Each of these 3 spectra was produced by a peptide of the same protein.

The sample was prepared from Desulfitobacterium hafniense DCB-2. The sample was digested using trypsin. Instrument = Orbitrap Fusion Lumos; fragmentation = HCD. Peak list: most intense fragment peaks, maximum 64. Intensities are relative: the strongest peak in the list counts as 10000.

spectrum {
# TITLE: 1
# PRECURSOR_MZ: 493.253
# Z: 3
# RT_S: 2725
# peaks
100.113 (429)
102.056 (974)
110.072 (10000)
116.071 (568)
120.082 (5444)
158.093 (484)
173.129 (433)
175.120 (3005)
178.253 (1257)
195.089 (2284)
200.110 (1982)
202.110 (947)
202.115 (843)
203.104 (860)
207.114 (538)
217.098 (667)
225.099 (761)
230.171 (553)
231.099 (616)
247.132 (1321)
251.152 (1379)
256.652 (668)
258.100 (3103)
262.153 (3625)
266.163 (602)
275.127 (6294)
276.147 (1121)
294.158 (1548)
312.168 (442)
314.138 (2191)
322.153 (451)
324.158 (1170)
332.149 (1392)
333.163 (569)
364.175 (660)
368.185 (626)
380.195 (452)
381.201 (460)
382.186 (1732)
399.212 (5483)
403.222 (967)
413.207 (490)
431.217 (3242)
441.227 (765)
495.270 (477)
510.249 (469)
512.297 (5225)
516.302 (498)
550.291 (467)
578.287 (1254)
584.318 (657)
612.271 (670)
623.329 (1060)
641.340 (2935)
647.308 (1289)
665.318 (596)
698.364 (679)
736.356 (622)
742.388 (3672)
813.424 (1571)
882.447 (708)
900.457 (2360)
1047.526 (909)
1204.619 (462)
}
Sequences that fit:
1. HHGVFSATELHSR, probability 99%
Matched peaks: 102.056 is Imm-E, 110.072 is Imm-H, 120.082 is Imm-F, 158.093 is y(1)-NH3, 175.120 is y(1), 195.089 is internal HG, 200.110 is y(3)++, 203.104 is internal TE-CO, 225.099 is internal HS, 231.099 is internal TE, 247.132 is a(2), 251.152 is internal LH, 256.652 is y(4)++, 262.153 is y(2), 275.127 is b(2), 294.158 is internal HGV, 312.168 is y(5)-H2O++, 314.138 is b(3)-H2O, 324.158 is b(6)-H2O++, 332.149 is b(3), 333.163 is b(6)++, 380.195 is internal ELH, 381.201 is y(3)-H2O, 382.186 is y(3)-NH3, 399.212 is y(3), 403.222 is a(4), 413.207 is b(4)-H2O, 431.217 is b(4), 441.227 is internal HGVF, 495.270 is y(4)-NH3, 512.297 is y(4), 550.291 is a(5), 578.287 is b(5), 623.329 is y(5)-H2O, 641.340 is y(5), 647.308 is b(6)-H2O, 665.318 is b(6), 736.356 is b(7), 742.388 is y(6), 813.424 is y(7), 882.447 is y(8)-H2O, 900.457 is y(8), 1047.526 is y(9)

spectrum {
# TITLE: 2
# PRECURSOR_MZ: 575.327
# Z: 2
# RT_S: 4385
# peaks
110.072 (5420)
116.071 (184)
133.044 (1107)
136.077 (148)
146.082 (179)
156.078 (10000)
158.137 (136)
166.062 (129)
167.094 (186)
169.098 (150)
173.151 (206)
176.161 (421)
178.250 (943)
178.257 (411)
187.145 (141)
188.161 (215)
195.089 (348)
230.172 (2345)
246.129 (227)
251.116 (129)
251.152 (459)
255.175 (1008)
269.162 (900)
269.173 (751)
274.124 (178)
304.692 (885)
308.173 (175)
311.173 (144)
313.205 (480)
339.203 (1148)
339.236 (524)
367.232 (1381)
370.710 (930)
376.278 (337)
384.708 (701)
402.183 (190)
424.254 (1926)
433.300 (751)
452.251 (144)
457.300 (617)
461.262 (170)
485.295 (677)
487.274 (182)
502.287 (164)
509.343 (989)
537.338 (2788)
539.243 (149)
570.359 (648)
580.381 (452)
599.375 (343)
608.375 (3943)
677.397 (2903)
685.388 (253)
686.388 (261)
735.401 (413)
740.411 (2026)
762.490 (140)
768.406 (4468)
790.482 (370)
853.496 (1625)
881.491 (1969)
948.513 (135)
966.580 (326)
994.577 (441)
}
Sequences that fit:
1. (tmt)-HGLAC(cam)LLH, probability 99%
Matched peaks: 110.072 is Imm-H, 133.044 is Imm-C(cam), 156.078 is y(1), 230.172 is whole tag, 246.129 is internal C(cam)L-CO, 251.152 is y(2)-H2O, 269.162 is y(2), 274.124 is internal C(cam)L, 304.692 is b(4)++, 339.236 is a(1), 367.232 is b(1), 384.708 is b(5)++, 402.183 is internal GLAC(cam), 424.254 is b(2), 509.343 is a(3), 537.338 is b(3), 580.381 is a(4), 608.375 is b(4), 740.411 is a(5), 768.406 is b(5), 853.496 is a(6), 881.491 is b(6), 966.580 is a(7), 994.577 is b(7)

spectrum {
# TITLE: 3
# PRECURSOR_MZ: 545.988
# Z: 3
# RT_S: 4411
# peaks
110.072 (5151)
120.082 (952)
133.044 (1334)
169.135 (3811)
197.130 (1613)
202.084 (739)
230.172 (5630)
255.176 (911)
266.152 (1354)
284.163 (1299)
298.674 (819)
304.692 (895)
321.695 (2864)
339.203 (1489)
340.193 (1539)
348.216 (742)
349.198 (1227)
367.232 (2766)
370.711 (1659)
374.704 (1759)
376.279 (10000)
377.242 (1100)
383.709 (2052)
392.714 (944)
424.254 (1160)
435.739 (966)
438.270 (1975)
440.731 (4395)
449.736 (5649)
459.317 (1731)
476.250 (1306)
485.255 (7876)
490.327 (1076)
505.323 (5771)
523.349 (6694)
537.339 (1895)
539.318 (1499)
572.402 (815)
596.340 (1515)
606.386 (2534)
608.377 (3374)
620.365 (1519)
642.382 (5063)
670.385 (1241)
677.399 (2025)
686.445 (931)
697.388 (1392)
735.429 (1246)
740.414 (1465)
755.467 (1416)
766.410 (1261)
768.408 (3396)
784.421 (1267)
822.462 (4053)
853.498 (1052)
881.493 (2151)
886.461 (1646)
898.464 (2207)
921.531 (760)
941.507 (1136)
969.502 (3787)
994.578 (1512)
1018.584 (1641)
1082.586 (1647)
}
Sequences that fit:
1. (tmt)-HGLAC(cam)LLHEK(tmt), probability 99%
Matched peaks: 110.072 is Imm-H, 133.044 is Imm-C(cam), 230.172 is whole tag, 304.692 is b(4)++, 321.695 is y(3)++, 367.232 is b(1), 376.279 is y(1), 424.254 is b(2), 505.323 is y(2), 537.339 is b(3), 608.377 is b(4), 642.382 is y(3), 740.414 is a(5), 755.467 is y(4), 768.408 is b(5), 853.498 is a(6), 881.493 is b(6), 994.578 is b(7), 1082.586 is y(7)-NH3

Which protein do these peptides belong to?
Glutamine synthetase catalytic region (Dhaf_1327, B8G265).

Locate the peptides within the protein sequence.
HGLACLLH (300-307), HGLACLLHEK (300-309), HHGVFSATELHSR (547-559).

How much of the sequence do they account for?
A total of 23 of 697 residues (3%).